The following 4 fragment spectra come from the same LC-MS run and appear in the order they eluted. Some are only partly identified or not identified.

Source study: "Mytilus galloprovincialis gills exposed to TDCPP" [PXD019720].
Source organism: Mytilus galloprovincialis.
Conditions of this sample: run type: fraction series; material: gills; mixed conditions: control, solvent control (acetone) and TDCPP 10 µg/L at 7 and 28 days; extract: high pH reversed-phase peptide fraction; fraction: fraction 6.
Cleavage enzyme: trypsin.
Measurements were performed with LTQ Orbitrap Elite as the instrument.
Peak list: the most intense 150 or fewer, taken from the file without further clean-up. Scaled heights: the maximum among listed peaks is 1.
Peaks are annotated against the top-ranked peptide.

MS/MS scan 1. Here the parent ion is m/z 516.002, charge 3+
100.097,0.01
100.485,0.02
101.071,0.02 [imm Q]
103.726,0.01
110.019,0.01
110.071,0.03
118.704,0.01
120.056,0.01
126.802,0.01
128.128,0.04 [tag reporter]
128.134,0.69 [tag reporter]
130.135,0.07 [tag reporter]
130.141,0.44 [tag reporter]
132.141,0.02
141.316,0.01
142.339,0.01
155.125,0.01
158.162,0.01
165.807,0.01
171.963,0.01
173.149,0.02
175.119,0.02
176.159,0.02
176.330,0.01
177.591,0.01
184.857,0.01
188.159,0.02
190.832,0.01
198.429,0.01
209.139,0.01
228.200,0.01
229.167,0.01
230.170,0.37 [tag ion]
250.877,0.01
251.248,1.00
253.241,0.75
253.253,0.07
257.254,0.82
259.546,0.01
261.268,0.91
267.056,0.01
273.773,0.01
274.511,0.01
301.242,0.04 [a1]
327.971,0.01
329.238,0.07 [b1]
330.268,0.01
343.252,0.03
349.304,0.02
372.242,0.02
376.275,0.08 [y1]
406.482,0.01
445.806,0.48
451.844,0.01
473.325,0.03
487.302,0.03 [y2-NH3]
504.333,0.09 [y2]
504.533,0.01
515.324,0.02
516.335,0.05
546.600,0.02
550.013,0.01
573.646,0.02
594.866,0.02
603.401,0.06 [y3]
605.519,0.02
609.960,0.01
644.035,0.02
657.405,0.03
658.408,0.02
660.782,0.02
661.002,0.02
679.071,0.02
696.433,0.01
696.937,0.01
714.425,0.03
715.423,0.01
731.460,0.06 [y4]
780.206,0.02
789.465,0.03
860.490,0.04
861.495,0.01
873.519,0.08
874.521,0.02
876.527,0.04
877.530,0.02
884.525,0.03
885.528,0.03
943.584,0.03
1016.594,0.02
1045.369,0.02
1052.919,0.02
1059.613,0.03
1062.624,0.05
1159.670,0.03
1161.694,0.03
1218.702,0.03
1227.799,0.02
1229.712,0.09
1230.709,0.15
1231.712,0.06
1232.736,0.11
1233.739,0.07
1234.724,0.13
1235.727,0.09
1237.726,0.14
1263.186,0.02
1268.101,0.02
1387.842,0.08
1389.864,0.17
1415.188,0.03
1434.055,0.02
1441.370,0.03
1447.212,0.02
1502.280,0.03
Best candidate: (tmt)-VK(tmt)EQVQK(tmt)
P(correct): 90%

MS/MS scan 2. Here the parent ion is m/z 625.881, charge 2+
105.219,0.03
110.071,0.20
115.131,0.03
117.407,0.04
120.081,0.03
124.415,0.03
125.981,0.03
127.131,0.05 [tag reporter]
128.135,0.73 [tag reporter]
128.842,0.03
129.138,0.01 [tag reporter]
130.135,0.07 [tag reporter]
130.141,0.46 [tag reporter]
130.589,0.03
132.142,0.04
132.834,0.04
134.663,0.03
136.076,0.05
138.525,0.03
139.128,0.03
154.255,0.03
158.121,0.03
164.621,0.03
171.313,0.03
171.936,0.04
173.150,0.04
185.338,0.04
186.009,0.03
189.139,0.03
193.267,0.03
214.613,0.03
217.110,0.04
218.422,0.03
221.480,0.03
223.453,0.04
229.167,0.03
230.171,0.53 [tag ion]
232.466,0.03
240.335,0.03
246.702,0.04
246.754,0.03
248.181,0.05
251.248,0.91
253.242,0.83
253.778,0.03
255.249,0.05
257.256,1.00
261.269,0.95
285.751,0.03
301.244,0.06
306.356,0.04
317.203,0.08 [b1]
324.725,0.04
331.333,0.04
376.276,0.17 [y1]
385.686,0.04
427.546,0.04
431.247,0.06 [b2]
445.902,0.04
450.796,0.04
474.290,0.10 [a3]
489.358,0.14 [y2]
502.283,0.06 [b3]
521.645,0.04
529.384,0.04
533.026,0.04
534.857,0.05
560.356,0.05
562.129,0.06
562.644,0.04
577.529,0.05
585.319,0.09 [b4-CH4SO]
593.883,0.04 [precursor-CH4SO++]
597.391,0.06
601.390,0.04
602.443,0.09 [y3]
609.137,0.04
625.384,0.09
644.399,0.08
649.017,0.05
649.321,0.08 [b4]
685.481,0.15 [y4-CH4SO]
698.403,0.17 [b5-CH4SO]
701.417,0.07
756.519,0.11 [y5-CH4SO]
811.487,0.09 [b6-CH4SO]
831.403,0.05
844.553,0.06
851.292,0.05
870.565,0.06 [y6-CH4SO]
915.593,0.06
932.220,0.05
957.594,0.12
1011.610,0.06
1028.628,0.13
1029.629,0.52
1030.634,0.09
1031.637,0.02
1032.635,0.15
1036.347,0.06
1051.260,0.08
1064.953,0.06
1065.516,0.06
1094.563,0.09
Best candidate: (tmt)-SNAM(ox)LIK(tmt)
P(correct): 75%

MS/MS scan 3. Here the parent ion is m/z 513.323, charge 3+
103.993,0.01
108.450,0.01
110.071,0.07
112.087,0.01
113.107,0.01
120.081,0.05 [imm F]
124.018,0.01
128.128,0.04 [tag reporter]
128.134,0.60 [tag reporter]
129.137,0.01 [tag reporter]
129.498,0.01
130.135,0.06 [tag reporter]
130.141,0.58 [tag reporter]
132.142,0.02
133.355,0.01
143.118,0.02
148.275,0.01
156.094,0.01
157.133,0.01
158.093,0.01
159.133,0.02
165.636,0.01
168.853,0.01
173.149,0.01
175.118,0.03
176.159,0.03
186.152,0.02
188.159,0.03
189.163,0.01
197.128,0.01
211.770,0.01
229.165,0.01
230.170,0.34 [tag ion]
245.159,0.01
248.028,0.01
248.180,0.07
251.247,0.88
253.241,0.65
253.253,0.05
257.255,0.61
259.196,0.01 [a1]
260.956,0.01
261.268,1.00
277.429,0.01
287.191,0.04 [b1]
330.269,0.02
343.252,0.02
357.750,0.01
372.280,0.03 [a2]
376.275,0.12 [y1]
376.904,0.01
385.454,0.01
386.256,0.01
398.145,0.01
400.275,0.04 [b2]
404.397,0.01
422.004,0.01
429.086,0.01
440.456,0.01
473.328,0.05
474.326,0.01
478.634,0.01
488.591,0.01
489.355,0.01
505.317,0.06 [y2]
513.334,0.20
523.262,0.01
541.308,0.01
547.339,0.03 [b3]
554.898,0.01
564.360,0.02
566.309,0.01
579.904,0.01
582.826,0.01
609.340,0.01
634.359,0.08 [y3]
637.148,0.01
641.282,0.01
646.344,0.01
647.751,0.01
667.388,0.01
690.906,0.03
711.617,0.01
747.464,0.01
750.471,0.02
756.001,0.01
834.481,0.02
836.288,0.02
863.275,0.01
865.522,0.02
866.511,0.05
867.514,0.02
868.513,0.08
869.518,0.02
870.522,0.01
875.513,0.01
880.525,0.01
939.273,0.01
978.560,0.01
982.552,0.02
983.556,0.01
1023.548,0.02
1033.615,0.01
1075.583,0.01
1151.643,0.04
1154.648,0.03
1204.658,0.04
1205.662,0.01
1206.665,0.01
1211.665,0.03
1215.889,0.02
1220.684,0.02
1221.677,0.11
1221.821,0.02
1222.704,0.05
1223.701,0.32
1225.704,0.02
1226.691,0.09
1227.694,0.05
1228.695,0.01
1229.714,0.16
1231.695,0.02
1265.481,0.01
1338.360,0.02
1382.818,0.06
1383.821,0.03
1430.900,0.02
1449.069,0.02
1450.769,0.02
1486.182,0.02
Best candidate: (tmt)-GIFK(tmt)EEK(tmt)
P(correct): 70%

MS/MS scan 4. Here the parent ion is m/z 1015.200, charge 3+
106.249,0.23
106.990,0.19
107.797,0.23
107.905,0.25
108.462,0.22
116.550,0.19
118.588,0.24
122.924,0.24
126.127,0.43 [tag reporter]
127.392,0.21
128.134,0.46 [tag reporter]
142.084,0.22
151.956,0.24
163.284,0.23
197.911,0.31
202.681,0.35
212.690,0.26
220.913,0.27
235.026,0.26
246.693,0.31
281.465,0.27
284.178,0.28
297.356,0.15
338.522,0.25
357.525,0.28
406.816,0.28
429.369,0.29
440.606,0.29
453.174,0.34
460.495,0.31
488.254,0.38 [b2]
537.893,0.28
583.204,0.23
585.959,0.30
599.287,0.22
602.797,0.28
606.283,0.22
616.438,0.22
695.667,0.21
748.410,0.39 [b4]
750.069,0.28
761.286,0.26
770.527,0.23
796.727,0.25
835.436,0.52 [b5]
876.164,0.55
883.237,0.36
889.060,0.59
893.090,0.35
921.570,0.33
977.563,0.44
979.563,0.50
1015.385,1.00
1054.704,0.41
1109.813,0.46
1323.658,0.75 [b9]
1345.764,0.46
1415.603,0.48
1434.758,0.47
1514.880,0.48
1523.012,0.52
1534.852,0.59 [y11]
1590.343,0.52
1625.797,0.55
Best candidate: (tmt)-EELFSYPLDWTIVDQSLMDK(tmt)R
P(correct): 60%